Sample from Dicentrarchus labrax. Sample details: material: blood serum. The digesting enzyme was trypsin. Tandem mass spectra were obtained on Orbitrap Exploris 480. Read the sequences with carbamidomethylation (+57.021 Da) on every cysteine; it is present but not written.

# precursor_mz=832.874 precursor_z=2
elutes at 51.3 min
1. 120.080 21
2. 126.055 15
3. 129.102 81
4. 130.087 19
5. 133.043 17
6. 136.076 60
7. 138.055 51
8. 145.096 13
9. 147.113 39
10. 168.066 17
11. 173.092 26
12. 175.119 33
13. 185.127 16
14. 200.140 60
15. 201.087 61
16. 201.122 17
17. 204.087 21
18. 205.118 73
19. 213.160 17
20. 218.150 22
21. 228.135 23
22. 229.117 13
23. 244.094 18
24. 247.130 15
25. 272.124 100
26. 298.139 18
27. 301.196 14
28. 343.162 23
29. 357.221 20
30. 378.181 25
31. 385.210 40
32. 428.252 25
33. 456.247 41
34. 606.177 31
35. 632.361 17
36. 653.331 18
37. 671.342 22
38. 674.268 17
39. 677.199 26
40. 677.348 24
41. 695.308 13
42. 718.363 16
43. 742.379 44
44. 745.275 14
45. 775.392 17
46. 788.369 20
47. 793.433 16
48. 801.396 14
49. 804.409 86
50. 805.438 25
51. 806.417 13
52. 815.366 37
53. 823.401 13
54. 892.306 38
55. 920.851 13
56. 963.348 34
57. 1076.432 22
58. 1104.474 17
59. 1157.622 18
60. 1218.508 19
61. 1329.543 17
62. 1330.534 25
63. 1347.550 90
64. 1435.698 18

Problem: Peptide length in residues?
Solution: The peptide is 16 residues long.

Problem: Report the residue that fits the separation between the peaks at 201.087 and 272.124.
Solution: Gap 71.037: alanine (A), residue mass 71.037.

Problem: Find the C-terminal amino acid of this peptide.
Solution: Serine (S).

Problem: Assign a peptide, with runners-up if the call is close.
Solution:
1. AEALASQASCDNEIVS, confident, 99%

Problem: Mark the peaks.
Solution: 205.118: y2 +VS, 201.087: b2 +AE, 272.124: b3 +A, 385.210: b4 +L, 456.247: b5 +A, 671.342: b7 +SQ, 742.379: b8 +A, 1104.474: b11 +SCD, 1218.508: b12 +N, 1347.550: b13 +E, 653.331: b7-H2O, 1329.543: b13-H2O, 1330.534: b13-NH3, 173.092: a2, 428.252: a5, 133.043: Imm-C(cam)

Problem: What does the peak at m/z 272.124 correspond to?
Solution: Peak at m/z 272.124, assigned b3: the first 3 residues (AEA), charge 1+.

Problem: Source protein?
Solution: Alpha-2-macroglobulin (LOC127362163, A0A8P4KEH9), residues 892 to 907 (other genes whose proteins hold it: 13).

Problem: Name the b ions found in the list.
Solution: b2, b3, b4, b5, b7, b8, b11, b12 and b13.

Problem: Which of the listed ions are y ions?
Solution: y2.